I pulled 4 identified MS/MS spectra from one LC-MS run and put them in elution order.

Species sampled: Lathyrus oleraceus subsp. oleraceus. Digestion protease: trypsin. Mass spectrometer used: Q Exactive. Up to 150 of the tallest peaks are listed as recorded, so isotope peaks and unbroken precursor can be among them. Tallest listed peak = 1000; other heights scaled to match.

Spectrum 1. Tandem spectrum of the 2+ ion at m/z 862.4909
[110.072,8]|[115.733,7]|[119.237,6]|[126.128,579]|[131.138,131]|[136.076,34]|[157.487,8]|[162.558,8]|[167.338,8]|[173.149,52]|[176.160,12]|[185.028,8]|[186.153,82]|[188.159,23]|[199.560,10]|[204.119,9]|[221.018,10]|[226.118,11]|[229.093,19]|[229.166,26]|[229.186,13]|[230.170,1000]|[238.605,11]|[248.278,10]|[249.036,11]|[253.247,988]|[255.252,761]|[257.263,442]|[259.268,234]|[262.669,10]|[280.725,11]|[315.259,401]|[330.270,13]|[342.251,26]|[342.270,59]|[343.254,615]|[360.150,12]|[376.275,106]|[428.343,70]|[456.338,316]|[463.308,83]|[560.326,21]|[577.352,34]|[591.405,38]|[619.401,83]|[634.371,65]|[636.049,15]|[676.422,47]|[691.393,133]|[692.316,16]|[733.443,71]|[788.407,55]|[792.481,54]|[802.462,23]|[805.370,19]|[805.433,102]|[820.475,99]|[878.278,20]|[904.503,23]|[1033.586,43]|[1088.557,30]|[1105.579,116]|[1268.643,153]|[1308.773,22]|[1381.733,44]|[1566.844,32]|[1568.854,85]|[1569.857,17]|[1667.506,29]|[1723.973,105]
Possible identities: {"(+229.16)-IIYGGSVNGGNSK(+229.16)": "firm"}
Elemental formula: C70[13C]8H128N18[15N]2O23 | Backbone bonds with an ion: 12 of 12 | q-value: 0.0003 | Protein match: Triose-phosphate isomerase (KIW84_057850, A0A9D5ANH2) | Location: 207-219 | Order taken from the database: none
Fragment ions: y1 = 376.275, y2 = 463.308, y3 = 577.352, y4 = 634.371, y5 = 691.393, y6 = 805.433, y7 = 904.503, y10 = 1105.579, y11 = 1268.643, y12 = 1381.733, b1 = 343.254, b2 = 456.338, b3 = 619.401, b4 = 676.422, b5 = 733.443, b6 = 820.475, b8 = 1033.586, y3-17 = 560.326, y6-17 = 788.407, y10-17 = 1088.557, b6-18 = 802.462, a1 = 315.259, a2 = 428.343, a3 = 591.405, a6 = 792.481, prec = 1723.973, internal NGG = 229.093, imm. Y = 136.076, intact tag = 230.170, reporter = 126.128, reporter = 131.138

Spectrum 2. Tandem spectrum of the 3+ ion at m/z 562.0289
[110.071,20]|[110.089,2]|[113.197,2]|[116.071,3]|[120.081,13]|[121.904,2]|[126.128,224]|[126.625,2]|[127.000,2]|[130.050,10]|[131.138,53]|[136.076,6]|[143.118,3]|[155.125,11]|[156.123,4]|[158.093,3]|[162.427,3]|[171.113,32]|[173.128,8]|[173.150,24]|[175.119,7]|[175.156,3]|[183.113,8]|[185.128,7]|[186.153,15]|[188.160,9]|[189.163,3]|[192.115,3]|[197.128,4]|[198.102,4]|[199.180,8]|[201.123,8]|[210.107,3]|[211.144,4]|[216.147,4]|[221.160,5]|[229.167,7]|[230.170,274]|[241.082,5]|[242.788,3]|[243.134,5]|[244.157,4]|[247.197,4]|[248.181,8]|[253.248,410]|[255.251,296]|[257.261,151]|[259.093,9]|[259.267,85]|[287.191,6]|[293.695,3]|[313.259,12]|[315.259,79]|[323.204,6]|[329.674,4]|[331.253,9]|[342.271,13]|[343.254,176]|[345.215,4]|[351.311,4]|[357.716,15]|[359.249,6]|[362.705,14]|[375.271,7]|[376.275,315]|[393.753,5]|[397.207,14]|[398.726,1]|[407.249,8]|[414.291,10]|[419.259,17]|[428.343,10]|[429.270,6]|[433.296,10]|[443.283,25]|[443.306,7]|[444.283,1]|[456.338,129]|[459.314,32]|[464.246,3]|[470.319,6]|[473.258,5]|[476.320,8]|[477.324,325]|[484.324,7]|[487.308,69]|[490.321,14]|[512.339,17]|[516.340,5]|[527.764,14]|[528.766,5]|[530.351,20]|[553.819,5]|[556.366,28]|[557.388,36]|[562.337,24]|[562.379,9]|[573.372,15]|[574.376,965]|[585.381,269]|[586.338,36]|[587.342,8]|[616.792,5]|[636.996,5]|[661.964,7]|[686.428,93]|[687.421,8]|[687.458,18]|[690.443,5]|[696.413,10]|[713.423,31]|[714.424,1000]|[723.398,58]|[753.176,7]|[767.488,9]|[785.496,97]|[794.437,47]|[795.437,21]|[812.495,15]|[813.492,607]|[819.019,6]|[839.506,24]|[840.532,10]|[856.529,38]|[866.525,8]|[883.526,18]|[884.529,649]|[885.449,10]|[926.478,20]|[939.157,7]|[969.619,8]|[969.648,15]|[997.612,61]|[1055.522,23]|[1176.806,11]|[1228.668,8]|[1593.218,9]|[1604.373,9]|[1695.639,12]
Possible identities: {"(+229.16)-ILEEVALIPTK(+229.16)": "firm"}
Elemental formula: C73[13C]8H140N14[15N]2O21 | Backbone bonds with an ion: 10 of 10 | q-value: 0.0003 | Order taken from the database: none
Fragment ions: y1 = 376.275, y2 = 477.324, y3 = 574.376, y4 = 687.458, b1 = 343.254, b2 = 456.338, b3 = 585.381, b4 = 714.424, b5 = 813.492, b6 = 884.529, b7 = 997.612, y1-17 = 359.249, y2-18 = 459.314, y3-18 = 556.366, b4-18 = 696.413, b6-18 = 866.525, a1 = 315.259, a2 = 428.343, a3 = 557.388, a4 = 686.428, a5 = 785.496, a6 = 856.529, a7 = 969.619, internal VA-28 = 143.118, internal VA = 171.113, internal AL = 185.128, internal IP = 211.144, internal EE-18 = 241.082, internal LE = 243.134, internal EE = 259.093, intact tag = 230.170, reporter = 126.128, reporter = 131.138

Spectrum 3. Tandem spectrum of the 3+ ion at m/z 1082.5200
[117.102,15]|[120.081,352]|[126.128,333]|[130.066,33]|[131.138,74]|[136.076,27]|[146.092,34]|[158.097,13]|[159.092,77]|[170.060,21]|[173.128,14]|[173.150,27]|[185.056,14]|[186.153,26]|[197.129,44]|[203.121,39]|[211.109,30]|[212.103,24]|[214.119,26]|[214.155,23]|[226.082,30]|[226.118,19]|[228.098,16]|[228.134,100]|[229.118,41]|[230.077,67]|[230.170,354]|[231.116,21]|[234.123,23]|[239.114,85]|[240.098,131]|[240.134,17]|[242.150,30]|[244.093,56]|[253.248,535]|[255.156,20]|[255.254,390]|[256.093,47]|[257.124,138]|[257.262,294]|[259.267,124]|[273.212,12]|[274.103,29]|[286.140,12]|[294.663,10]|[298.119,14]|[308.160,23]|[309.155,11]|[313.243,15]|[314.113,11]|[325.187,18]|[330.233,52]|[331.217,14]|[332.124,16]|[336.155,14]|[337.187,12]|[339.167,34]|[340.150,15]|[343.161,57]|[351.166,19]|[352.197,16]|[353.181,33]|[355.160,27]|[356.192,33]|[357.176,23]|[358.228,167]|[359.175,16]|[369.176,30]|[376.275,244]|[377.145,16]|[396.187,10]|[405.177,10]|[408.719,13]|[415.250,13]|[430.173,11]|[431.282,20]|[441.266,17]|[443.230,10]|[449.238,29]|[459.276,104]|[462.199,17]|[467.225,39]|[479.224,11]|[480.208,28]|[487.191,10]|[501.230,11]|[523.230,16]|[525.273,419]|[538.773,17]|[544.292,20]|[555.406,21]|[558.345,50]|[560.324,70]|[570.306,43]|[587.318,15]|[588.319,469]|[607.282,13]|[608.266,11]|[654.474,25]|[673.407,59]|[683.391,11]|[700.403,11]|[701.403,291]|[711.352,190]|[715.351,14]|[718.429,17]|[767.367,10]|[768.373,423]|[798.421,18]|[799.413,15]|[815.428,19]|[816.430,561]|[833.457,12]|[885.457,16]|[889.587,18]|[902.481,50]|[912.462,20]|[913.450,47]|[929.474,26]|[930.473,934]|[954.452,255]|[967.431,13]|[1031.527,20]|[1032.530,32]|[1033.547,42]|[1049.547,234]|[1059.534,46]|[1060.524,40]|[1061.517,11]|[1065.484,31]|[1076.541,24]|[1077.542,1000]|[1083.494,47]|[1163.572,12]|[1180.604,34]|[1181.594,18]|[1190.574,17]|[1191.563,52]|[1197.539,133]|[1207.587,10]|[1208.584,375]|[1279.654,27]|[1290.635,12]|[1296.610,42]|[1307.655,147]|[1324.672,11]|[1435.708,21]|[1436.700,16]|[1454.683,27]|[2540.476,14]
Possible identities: {"[+229.1629]-QTEIDNFMVQQLDGTVNEWGWC[+45.9877]K[+229.1629]": "good"}
Fragment ions: y1 = 376.275, y2 = 525.273, y3 = 711.352, y4 = 768.373, y5 = 954.452, y7 = 1197.539, y8 = 1296.610, y10 = 1454.683, b1 = 358.228, b2 = 459.276, b3 = 588.319, b4 = 701.403, b5 = 816.430, b6 = 930.473, b7 = 1077.542, b8 = 1208.584, b9 = 1307.655, b10 = 1435.708, y6-18 = 1065.484, b2-18 = 441.266, b3-18 = 570.306, b4-18 = 683.391, b5-18 = 798.421, b6-18 = 912.462, b6-17 = 913.450, b7-18 = 1059.534, b7-17 = 1060.524, b8-18 = 1190.574, b8-17 = 1191.563, a1 = 330.233, a2 = 431.282, a3 = 560.324, a4 = 673.407, a6 = 902.481, a7 = 1049.547, a9 = 1279.654, internal MV-28 = 203.121, internal VN = 214.119, internal QL-28 = 214.155, internal NE-18 = 226.082, internal VQ = 228.134, internal ID = 229.118, internal DN = 230.077, internal MV = 231.116, internal QL = 242.150, internal NE = 244.093, internal DGT-18 = 256.093, internal QQ = 257.124, internal DGT = 274.103, internal LDG = 286.140, internal IDN = 343.161, internal VQQ = 356.192, internal QLD = 357.176, internal MVQ = 359.175, internal DNF = 377.145, internal NEW = 430.173, internal NEWG = 487.191, imm. F = 120.081, imm. W = 159.092, intact tag = 230.170, reporter = 126.128, reporter = 131.138, b10 13C = 1436.700

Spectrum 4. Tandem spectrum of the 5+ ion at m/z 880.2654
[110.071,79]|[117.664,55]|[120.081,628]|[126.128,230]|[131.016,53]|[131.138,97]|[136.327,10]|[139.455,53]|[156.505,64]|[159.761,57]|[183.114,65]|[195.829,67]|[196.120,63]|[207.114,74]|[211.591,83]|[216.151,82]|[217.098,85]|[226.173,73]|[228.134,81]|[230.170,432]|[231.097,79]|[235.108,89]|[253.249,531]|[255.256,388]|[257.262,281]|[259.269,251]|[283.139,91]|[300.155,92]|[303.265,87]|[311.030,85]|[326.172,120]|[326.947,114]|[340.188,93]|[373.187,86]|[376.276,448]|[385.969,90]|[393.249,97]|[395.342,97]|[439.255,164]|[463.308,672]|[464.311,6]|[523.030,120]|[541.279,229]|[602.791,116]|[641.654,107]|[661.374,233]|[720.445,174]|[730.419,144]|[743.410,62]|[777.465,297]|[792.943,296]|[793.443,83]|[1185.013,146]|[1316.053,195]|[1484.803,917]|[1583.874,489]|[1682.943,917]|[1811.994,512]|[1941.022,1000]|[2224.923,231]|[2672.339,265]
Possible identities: {"(+229.16)-LTFEDK(+229.16)EYVVEELTEDSFNGVDIALFSAGGSISK(+229.16)": "good"}
Elemental formula: C190[13C]12H313N40[15N]3O65 | Backbone bonds with an ion: 10 of 33 | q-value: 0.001 | Protein match: aspartate-semialdehyde dehydrogenase (KIW84_070154, A0A9D4VFF3) | Location: 83-116 | Order taken from the database: L1-E7, L13-A28, G30-I32
Fragment ions: y1 = 376.276, y2 = 463.308, y5 = 720.445, y6 = 777.465, b7^2+ = 661.374, b8 = 1484.803, b9 = 1583.874, b10 = 1682.943, b11 = 1811.994, b12 = 1941.022, internal SF-28 = 207.114, internal SF-18 = 217.098, internal TE = 231.097, internal SF = 235.108, internal DIA = 300.155, imm. F = 120.081, intact tag = 230.170, reporter = 126.128, reporter = 131.138, y2 13C = 464.311